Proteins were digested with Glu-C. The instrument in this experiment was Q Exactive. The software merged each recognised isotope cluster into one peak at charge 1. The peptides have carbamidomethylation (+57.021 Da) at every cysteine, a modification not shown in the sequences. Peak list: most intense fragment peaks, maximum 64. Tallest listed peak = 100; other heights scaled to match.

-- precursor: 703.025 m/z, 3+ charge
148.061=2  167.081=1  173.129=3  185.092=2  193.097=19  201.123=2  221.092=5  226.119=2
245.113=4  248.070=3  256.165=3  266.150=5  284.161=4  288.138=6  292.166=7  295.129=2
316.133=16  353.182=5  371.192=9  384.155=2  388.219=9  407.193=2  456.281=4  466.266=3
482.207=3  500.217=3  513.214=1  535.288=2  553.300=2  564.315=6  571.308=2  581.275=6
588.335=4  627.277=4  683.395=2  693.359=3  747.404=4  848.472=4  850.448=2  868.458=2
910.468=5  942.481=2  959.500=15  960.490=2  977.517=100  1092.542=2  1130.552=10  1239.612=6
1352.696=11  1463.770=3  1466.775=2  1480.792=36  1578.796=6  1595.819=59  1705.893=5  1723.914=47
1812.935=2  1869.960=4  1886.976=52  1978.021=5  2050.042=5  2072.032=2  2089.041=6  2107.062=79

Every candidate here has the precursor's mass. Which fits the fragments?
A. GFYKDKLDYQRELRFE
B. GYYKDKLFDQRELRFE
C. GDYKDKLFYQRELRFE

B.

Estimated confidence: 99%
Ions assigned: 148.061 = y1+ | 295.129 = y2+ | 226.119 = y3++ | 564.315 = y4+ | 693.359 = y5+ | 977.517 = y7+ | 1092.542 = y8+ | 1239.612 = y9+ | 1352.696 = y10+ | 1480.792 = y11+ | 1595.819 = y12+ | 1723.914 = y13+ | 1886.976 = y14+ | 2050.042 = y15+ | 221.092 = b2+ | 384.155 = b3+ | 627.277 = b5+ | 868.458 = b7+ | 1130.552 = b9+ | 1812.935 = b14+ | 959.500 = y7-H2O+ | 960.490 = y7-NH3+ | 1463.770 = y11-NH3+ | 1578.796 = y12-NH3+ | 1705.893 = y13-H2O+ | 1869.960 = y14-NH3+ | 850.448 = b7-H2O+ | 193.097 = a2+ | 2107.062 = prec+ | 292.166 = int. YK | 407.193 = int. YKD | 535.288 = int. YKDK